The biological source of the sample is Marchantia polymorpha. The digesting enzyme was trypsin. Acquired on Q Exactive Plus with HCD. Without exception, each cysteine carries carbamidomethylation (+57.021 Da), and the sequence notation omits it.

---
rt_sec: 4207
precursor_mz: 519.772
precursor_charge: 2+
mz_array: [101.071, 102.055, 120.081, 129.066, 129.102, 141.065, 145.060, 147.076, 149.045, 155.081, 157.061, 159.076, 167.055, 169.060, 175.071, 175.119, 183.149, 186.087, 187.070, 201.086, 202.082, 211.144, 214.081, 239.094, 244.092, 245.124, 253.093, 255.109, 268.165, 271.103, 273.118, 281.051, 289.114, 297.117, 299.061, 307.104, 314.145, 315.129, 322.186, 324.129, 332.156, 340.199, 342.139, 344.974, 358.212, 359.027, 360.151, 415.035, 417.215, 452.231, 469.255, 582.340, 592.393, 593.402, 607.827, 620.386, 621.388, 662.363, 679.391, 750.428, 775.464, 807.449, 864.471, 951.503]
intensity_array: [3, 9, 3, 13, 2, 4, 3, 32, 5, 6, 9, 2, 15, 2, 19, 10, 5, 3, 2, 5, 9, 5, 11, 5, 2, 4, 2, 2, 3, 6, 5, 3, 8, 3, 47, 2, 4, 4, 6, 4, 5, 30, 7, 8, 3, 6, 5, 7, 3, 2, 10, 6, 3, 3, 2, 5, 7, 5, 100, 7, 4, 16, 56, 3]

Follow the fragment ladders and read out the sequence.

The precursor at m/z 519.772 with charge 2+ has a neutral mass of 1037.529 Da.

y series | from C-terminus | start H2O + H+ (19.018):
y1 175.119: +156.101 = R
y2 322.186: +147.067 = F
y3 469.255: +147.069 = F
y4 582.340: +113.085 = L/I
y5 679.391: +97.051 = P
y6 750.428: +71.037 = A
y7 807.449: +57.021 = G
y8 864.471: +57.022 = G
y9 951.503: +87.032 = S
Delta mass, final y ion to intact peptide (MH+): 87.03 = S

b ions: N-terminus first, starting mass one proton (1.007):
b2 175.071: +174.064 = possibly S + S
b? 289.114: +114.043 = possibly N, or G + G
b? 360.151: +71.037 = A

So the match is SSGGAPLFFR, and its mass works out to 1037.529 Da. The ladders do not distinguish L from I.

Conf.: very strong
Peaks accounted for: 101.071: int(GA-28), 120.081: immonium F, 129.066: int(GA), 145.060: int(SG), 147.076: a2, 157.061: b2-18, 175.071: b2, 175.119: y1, 183.149: int(PL-28), 186.087: int(GGA), 202.082: int(SGG), 211.144: int(PL), 214.081: b3-18, 271.103: b4-18, 273.118: int(SGGA), 289.114: b4, 322.186: y2, 332.156: a5, 340.199: y5^2+, 342.139: b5-18, 358.212: int(PLF), 360.151: b5, 452.231: y3-17, 469.255: y3, 582.340: y4, 662.363: y5-17, 679.391: y5, 750.428: y6, 807.449: y7, 864.471: y8, 951.503: y9